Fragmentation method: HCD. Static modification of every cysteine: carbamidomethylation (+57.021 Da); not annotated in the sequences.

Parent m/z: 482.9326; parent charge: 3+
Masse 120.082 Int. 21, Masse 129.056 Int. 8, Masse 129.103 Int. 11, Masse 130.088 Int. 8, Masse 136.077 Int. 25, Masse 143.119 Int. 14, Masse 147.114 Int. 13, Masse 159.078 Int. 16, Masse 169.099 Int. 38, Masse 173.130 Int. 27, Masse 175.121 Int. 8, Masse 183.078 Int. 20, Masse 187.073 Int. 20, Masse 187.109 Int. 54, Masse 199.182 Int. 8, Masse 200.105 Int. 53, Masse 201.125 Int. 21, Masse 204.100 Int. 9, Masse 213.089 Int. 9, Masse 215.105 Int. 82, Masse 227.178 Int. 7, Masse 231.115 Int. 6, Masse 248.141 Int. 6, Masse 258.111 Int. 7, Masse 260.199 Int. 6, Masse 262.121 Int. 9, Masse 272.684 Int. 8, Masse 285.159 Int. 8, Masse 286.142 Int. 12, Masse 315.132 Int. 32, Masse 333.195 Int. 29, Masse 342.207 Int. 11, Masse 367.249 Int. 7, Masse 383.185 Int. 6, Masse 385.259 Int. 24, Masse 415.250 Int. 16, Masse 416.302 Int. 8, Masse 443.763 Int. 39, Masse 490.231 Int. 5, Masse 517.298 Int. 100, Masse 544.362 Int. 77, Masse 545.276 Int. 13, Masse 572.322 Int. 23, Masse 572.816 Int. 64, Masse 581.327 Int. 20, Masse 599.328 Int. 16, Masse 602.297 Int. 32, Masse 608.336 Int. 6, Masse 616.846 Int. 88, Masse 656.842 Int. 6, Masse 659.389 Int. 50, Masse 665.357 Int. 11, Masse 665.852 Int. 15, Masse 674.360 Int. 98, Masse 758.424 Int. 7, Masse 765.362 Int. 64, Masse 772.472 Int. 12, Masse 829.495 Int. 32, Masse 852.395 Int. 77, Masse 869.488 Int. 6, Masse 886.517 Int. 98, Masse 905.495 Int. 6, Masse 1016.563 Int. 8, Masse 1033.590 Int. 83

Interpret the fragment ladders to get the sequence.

The precursor is at m/z 482.9326, its charge is 3+, and its neutral mass is 1445.776 Da.

y-ion series, C-terminus onward, starting at 19.018 (water plus a proton):
y2 260.199: +241.181 = a gap that could be K + L/I
y3 416.302: +156.103 = R
y4 544.362: +128.060 = Q
y5 659.389: +115.027 = D
y6 772.472: +113.083 = L/I
y7 829.495: +57.023 = G
y8 886.517: +57.022 = G
y9 1033.590: +147.073 = F
From the final y ion to the whole peptide (MH+): 413.19 = an unread stretch

b fragments, read from the N-terminus, starting with one proton (1.007):
b2 215.105: +214.098 = a gap that could be D + V
b3 286.142: +71.037 = A

Joining the ladders at b 286.142 and y 1033.590: 128.06 = Q

From these steps alone: <214.098>AQFGGLDQR<241.181>. Each L may be isoleucine.

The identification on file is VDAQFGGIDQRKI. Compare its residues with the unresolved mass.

VD accounts for the 214.098 gap (calc. 214.095).
KI accounts for the 241.181 gap (calc. 241.179).
Whole peptide: calculated 1445.763 Da, measured 1445.776.

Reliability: secure
Peaks accounted for:
y9²⁺	517.298
y8	886.517
y12²⁺	674.360
y11²⁺	616.846
y9	1033.590
b2	215.105
y4	544.362
y10-NH3²⁺	572.816
a2	187.109
internal AQ	200.105
y5	659.389
y8²⁺	443.763
y7	829.495
internal DAQ	315.132
y10-H2O²⁺	572.322
imm(F)	120.082
internal DA	187.073
y10²⁺	581.327
y7²⁺	415.250
internal DA-CO	159.078
y12-NH3²⁺	665.852
y6	772.472
b3	286.142
y12-H2O²⁺	665.357
internal FGG	262.121
y3	416.302
y4²⁺	272.684
y9-NH3	1016.563
y8-NH3	869.488
y11-NH3²⁺	608.336
y2	260.199